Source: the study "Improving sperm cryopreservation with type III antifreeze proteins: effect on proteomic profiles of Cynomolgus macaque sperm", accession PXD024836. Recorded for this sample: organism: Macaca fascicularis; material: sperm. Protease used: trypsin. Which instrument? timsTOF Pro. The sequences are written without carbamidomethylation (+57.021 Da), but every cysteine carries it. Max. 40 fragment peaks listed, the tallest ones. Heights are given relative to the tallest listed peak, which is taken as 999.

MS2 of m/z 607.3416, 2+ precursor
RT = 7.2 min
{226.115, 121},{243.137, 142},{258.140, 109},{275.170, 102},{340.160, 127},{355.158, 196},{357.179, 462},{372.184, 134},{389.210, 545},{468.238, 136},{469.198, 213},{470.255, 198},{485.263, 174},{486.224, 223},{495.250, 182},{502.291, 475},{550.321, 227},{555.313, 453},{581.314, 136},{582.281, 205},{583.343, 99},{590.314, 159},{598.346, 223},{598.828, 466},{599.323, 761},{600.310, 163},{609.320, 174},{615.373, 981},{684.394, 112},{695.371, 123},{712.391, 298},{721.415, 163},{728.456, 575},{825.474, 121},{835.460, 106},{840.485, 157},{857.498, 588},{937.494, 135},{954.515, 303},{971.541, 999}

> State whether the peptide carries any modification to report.
No, nothing to report.

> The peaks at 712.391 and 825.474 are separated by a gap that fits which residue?
The separation is 113.083, consistent with leucine or isoleucine (L/I) at residue mass 113.084.

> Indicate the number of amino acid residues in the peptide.
The peptide has 10 residues.

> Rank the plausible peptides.
NKNEILLNQK
Est. probability: 99%
Not ruled out: none in contention

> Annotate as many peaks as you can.
971.541 -> y8 | 615.373 -> y5 | 857.498 -> y7 | 728.456 -> y6 | 389.210 -> y3 | 502.291 -> y4 | 598.828 -> prec-NH3 2+ | 954.515 -> y8-NH3 | 712.391 -> b6 | 550.321 -> y9 2+ | 486.224 -> b4 | 469.198 -> b4-NH3 | 582.281 -> b5-NH3 | 470.255 -> int. NEIL | 485.263 -> y4-NH3 | 372.184 -> y3-NH3 | 340.160 -> b3-NH3 | 695.371 -> b6-NH3 | 226.115 -> b2-NH3 | 825.474 -> b7 | 684.394 -> a6 | 258.140 -> y2-NH3 | 275.170 -> y2

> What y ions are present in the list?
y2, y3, y4, y5, y6, y7, y8 and y9.

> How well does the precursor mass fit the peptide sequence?
The theoretical value, m/z 607.3486, yields a relative error of -11.5 ppm.

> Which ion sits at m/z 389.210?
For m/z 389.210, the assignment is y3: the last 3 residues (NQK), charge 1+.

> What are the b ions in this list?
b4, b6 and b7.